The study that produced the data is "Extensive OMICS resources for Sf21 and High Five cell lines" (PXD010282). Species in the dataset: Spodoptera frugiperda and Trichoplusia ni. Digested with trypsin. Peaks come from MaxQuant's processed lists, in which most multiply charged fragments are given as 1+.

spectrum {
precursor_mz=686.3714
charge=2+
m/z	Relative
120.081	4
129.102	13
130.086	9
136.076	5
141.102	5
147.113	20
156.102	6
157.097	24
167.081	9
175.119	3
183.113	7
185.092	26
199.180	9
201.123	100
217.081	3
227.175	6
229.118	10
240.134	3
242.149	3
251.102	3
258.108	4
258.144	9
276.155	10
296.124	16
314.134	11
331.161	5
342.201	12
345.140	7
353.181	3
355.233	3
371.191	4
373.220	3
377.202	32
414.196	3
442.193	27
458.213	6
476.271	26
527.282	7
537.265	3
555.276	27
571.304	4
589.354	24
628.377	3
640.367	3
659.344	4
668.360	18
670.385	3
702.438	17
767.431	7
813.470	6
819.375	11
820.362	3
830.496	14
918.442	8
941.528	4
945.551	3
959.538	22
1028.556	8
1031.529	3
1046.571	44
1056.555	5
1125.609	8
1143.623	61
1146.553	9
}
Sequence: DIPSEQIIVTEK (almost certain)
Elemental formula: C60H102N14O22 | Precursor error: -0.8 ppm | Observed mass: 1370.728 Da | Order not shown by the fragments: D1-I2
Matched peaks: y1-H2O 129.102; y1-NH3 130.086; y1 147.113; int(PS-CO) 157.097; int(PS-H2O) 167.081; int(PS) 185.092; int(II-CO) 199.180; a2 201.123; int(SE) 217.081; int(II) 227.175; b2 229.118; int(QI) 242.149; int(EQ) 258.108; y2-H2O 258.144; y2 276.155; int(PSE-H2O) 296.124; int(PSE) 314.134; int(SEQ) 345.140; int(EQI-H2O) 353.181; int(QII) 355.233; int(EQI) 371.191; y3 377.202; int(PSEQ) 442.193; y4 476.271; int(PSEQI) 555.276; y5 589.354; int(PSEQII) 668.360; y6 702.438; y7-NH3 813.470; y7 830.496; y8-H2O 941.528; y8 959.538; y9-H2O 1028.556; y9 1046.571; y10-H2O 1125.609; y10 1143.623